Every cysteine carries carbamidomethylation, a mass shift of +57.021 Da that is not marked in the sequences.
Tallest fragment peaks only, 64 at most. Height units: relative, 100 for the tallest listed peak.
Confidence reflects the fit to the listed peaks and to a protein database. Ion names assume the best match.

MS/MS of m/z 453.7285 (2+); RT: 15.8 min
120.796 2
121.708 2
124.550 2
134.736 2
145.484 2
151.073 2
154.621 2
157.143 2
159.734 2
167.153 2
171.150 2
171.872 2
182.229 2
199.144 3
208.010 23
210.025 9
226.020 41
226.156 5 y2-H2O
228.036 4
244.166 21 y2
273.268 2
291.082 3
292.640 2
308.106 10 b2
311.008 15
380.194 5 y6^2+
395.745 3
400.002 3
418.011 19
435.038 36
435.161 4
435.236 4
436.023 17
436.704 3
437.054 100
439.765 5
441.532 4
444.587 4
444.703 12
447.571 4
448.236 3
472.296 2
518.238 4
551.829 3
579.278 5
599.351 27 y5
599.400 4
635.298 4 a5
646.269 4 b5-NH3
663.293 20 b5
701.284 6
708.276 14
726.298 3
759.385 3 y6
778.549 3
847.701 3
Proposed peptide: FCQNIPK - 75% or another sequence or form - 25%
Observed mass: 905.442 Da

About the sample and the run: The sample under study is from Staphylococcus aureus. Recorded for this sample: strain: USA300 JE2; material: cells; medium: tryptic soy agar with 100 mM MgCl2; time: 24 h growth; extract: streptavidin enrichment of probe-labelled proteins. Digestion: trypsin. Acquisition: CID on LTQ Orbitrap.